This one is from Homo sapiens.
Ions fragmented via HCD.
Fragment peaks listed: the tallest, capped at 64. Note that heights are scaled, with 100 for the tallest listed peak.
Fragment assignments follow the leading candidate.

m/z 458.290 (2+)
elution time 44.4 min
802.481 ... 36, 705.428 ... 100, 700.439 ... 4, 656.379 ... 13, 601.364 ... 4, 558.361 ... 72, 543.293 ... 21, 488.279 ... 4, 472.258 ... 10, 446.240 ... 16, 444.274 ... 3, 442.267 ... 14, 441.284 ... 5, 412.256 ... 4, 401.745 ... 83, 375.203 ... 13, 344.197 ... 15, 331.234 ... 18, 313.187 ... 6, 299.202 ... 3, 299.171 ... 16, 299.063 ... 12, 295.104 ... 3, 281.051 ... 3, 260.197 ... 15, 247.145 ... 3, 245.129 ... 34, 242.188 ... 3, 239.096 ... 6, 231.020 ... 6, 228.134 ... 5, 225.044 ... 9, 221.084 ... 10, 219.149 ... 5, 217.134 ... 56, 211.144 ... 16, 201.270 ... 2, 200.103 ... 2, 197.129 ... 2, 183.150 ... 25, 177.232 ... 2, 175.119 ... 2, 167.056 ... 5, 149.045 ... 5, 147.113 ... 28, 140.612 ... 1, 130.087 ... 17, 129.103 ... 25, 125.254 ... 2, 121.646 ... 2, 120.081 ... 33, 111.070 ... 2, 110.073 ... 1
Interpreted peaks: y1 +K at 147.113, y2 +L at 260.197, y3 +A at 331.234, y5 +VQ at 558.361, y6 +F at 705.428, y7 +P at 802.481, y7^2 at 401.745, b2 +LP at 211.144, b6 at 656.379, y1-H2O at 129.103, y1-NH3 at 130.087, y2-H2O at 242.188, y4-H2O at 441.284, y4-NH3 at 442.267, a2 at 183.150, internal-QA at 200.103, internal-PF-CO at 217.134, internal-FV-CO at 219.149, internal-VQ at 228.134, internal-PF at 245.129, internal-FV at 247.145, internal-VQA at 299.171, internal-QAL at 313.187, internal-PFV at 344.197, internal-FVQ at 375.203, internal-VQAL at 412.256, internal-FVQA at 446.240, internal-PFVQ at 472.258, internal-PFVQA at 543.293, F immonium at 120.081
Proposed peptide: LPFVQALK
Assignment confidence: 90%
Alternative assignments: n/a
PTMs: none
Formula: C45H74N10O10
Theoretical neutral mass: 914.5589 Da
Intensity explained: 88%
Bonds covered: 6 of 7
Observed mass: 914.565 Da
Order not fixed by the main ion series: V4-Q5